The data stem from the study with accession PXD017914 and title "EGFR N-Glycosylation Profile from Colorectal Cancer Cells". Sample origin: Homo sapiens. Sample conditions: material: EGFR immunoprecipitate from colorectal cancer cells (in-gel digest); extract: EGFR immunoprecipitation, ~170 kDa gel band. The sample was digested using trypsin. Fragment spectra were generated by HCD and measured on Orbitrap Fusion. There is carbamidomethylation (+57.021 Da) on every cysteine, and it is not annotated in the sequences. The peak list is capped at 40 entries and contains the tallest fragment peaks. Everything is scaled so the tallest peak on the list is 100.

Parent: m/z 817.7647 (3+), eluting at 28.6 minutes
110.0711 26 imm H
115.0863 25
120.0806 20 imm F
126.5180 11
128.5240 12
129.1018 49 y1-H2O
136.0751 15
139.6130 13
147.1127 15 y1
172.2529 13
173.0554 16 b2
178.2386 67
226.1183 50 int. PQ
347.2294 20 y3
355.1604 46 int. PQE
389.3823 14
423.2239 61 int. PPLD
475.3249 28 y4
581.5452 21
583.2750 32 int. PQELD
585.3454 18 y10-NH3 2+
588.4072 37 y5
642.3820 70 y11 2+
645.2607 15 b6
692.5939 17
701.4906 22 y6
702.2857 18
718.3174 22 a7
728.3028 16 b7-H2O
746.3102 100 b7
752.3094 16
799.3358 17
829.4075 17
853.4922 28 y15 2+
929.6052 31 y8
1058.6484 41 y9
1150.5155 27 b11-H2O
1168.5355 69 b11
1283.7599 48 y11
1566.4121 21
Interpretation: GDSFTHTPPLDPQELDILKTVK (high)
Modified residues: none
Formula: C110H175N27O36
Theoretical neutral mass: 2450.2693 Da
Precursor mass error: +1.2 ppm
Observed mass: 2450.272 Da
Order not shown by the fragments: G1-D2, S3-H6, P8-D11, P12-Q13, L15-D16, T20-V21